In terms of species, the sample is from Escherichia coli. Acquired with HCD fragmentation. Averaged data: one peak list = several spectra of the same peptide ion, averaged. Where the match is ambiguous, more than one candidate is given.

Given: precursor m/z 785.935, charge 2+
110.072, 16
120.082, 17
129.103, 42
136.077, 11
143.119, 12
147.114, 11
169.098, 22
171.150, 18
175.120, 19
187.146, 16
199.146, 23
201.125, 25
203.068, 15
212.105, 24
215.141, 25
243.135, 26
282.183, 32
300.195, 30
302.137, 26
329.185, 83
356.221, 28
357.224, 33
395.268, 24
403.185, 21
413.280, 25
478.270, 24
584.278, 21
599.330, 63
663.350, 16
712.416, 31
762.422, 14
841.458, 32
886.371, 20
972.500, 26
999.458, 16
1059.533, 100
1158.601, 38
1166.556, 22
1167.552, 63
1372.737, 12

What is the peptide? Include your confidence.
  VVTLVSMELPNNVR - 99%

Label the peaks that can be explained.
171.150 = a2 | 175.120 = y1 | 187.146 = int(TL-CO) | 199.146 = b2 | 201.125 = int(VT) | 212.105 = int(PN) | 215.141 = int(TL) | 243.135 = int(EL) | 282.183 = b3-H2O | 300.195 = b3 | 395.268 = b4-H2O | 413.280 = b4 | 599.330 = y5 | 712.416 = y6 | 841.458 = y7 | 972.500 = y8 | 1059.533 = y9 | 1158.601 = y10 | 1372.737 = y12

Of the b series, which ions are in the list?
b2, b3 and b4.

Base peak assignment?
That's y9 at m/z 1059.533, in other words the last 9 residues (SMELPNNVR), charge 1+.

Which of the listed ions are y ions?
y1, y5, y6, y7, y8, y9, y10 and y12.